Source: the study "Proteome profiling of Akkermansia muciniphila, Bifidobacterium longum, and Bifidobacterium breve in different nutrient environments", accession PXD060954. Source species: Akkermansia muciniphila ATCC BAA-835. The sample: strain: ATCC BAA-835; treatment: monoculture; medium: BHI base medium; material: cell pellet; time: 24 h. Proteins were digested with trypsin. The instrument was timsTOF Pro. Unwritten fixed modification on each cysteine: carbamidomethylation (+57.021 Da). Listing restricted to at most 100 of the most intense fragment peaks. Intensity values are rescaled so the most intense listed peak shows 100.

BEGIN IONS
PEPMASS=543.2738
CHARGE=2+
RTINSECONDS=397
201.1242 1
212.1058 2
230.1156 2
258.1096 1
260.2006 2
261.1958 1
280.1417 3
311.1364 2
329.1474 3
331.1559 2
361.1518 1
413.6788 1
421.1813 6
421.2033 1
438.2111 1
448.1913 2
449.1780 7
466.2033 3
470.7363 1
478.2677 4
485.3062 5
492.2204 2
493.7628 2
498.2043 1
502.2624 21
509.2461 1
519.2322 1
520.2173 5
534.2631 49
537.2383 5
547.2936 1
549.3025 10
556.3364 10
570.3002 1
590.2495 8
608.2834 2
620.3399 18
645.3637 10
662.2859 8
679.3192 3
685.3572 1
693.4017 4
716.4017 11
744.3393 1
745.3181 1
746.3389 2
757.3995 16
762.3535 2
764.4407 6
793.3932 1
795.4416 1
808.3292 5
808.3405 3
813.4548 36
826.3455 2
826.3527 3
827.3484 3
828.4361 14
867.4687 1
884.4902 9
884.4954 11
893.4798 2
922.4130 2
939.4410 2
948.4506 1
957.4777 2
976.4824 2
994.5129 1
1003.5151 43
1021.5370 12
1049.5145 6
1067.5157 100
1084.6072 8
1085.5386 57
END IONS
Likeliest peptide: QEAHAAAM[+15.9949]IK
Confidence: firm
Chemical formula: C45H76N14O15S
Mass error: -0.4 ppm
Intensity explained: 44%
Bonds covered: 9 of 9
Protein: EF-hand domain-containing protein (CXT95_04280, A0AAX0WLT7)
Protein positions: 199-208
Organism: Akkermansia muciniphila
Stretches of unproven order: none
Fragment assignments: y2 = 260.20, y4 = 478.27, y5 = 549.30, y6 = 620.34, y7 = 757.40, y8 = 828.44, y9 = 957.48, b2 = 258.11, b3 = 329.15, b4 = 466.20, b5 = 537.24, b6 = 608.28, b7 = 679.32, b8 = 826.35, b8^2+ = 413.68, b9 = 939.44, y5-CH4SO = 485.31, y7-CH4SO = 693.40, y8-CH4SO = 764.44, y9-CH4SO = 893.48, y9-NH3^2+ = 470.74, b3-H2O = 311.14, b4-H2O = 448.19, b4-NH3 = 449.18, b5-H2O = 519.23, b5-NH3 = 520.22, b7-NH3 = 662.29, b7-H2O^2+ = 331.16, b8-CH4SO = 762.35, b8-H2O = 808.34, b9-NH3 = 922.41, a2 = 230.12, a4 = 438.21, a5 = 509.25, prec-H2O^2+ = 534.26, prec = 1085.54, internal-AHA = 280.14, internal-AAAM[+15.9949] = 361.15
Looks chimeric with: TVAPASASRPK (2+), giving b2 = 201.12, y6 = 645.36, y7 = 716.40, y8 = 813.45, y9 = 884.50